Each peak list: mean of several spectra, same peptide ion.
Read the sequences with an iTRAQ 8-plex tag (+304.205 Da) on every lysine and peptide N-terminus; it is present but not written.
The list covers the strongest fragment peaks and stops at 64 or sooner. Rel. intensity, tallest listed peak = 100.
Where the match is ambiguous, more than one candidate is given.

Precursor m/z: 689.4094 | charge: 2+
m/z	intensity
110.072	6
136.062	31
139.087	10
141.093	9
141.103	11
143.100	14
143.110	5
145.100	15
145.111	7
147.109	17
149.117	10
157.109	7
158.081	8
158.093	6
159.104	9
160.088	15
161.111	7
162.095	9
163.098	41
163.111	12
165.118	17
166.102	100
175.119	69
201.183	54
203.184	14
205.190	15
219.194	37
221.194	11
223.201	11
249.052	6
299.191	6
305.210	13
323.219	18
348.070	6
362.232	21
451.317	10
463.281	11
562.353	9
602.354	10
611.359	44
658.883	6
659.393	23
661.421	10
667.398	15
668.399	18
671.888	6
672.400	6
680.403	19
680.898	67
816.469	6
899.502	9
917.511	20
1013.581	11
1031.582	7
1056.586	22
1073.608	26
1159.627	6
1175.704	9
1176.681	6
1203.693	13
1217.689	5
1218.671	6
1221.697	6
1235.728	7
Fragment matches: y1-H2O 157.109, y1-NH3 158.093, y1 175.119, intact tag 305.210, b1 362.232, b2 463.281, b3 562.353, b9 2+ 602.354, b4 661.421, prec-H2O 2+ 680.403, prec-NH3 2+ 680.898, y7 816.469, a9 1175.704, b9 1203.693
Leading candidate: GTVVTGRVER
Probability: 99%
Formula: C51[13C]7H104N19[15N]O18
Calculated monoisotopic mass: 1376.8043 Da
Matched intensity: 26%

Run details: The biological material was derived from Escherichia coli. For these spectra the fragmentation method was HCD.